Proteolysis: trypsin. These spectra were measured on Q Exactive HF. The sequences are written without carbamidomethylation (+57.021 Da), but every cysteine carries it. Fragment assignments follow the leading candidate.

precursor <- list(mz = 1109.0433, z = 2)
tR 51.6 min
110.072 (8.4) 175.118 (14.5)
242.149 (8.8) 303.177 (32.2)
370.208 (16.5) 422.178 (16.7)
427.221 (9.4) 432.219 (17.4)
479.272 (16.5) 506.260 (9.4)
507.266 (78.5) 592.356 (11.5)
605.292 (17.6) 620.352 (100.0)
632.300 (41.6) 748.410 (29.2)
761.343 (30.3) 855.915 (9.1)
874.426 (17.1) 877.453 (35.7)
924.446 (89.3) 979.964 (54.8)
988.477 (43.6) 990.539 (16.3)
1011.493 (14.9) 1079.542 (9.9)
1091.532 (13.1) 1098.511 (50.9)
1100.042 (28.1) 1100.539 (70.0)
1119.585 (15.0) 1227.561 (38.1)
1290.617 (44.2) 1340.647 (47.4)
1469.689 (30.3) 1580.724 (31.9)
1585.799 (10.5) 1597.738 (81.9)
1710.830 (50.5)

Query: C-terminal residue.
Arginine [R].

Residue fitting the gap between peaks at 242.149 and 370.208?
The separation is 128.059, consistent with glutamine (Q) at residue mass 128.059.

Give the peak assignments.
y1 +R at 175.118, y3 +GA at 303.177, y4 +E at 432.219, y6 +AE at 632.300, y7 +E at 761.343, y8 +L at 874.426, y9 +H at 1011.493, y10 +S at 1098.511, y11 +E at 1227.561, y12 +L at 1340.647, y13 +E at 1469.689, y14 +Q at 1597.738, y15 +I at 1710.830, y15^2 at 855.915, y16^2 +H at 924.446, y17^2 +Q at 988.477, b2 +LQ at 242.149, b3 +Q at 370.208, b4 +H at 507.266, b5 +I at 620.352, b6 +Q at 748.410, b7 +E at 877.453, b8 +L at 990.539, b9 +E at 1119.585, b13 at 1585.799, y14-17 at 1580.724, y17-17^2 at 979.964, a4 at 479.272, a5 at 592.356, p-18^2 at 1100.042, p-17^2 at 1100.539, imm H at 110.072

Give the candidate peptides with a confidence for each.
LQQHIQELESHLEAEEGAR
Est. probability: 99%

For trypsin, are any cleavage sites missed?
No, none.

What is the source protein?
Myosin-14 (Myh14, Q6URW6), residues 969 to 987.